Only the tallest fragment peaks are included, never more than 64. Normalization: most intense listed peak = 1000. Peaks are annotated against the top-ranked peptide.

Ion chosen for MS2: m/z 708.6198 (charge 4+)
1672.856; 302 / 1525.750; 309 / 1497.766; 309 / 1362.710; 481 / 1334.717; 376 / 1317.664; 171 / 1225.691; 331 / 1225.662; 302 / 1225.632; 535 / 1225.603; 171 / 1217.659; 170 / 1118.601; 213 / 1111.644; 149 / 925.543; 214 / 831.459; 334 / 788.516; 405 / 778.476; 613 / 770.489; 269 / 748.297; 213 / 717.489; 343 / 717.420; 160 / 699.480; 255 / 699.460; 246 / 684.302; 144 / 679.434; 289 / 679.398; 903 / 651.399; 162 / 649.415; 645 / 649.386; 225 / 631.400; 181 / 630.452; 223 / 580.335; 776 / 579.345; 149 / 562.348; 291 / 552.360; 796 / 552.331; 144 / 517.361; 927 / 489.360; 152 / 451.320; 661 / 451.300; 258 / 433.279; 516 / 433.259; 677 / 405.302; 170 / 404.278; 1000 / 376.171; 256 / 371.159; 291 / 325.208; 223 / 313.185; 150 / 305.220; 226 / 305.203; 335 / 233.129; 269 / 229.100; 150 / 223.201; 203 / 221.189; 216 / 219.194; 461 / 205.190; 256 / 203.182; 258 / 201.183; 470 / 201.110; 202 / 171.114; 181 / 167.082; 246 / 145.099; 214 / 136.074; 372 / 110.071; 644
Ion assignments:
451.320 y1
552.360 y2
649.415 y3
325.208 y3^2
433.279 b1
580.335 b2
679.398 b3
778.476 b4
925.543 b5
1225.662 b8
1362.710 b9
1525.750 b10
1672.856 b11
631.400 y3-H2O
1334.717 a9
110.071 immonium H
136.074 immonium Y
Plausible peptides:
1. (+304.21)-QFVVFEGNHYFYSPYPTK(+304.21) (prob. 99%)
PTMs: an iTRAQ 8-plex tag on the N-terminus and an iTRAQ 8-plex tag on K18 | Monoisotopic mass: 2830.4580 Da | Protein: Dolichyl-diphosphooligosaccharide--protein glycosyltransferase subunit 1 (RPN1, A0ABI7X044) | Protein positions: 152-169 | Protein's organism: Felis catus | Neutral mass: 2830.450 Da | Order not fixed by the main ion series: E6-N8, Y12-Y15

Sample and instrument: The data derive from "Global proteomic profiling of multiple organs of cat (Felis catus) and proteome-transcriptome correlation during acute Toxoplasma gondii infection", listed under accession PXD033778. Sample origin: Felis catus. Sample conditions: time: 7 days post-infection. For digestion, trypsin was used. The mass spectrometer used for acquisition was TripleTOF 5600.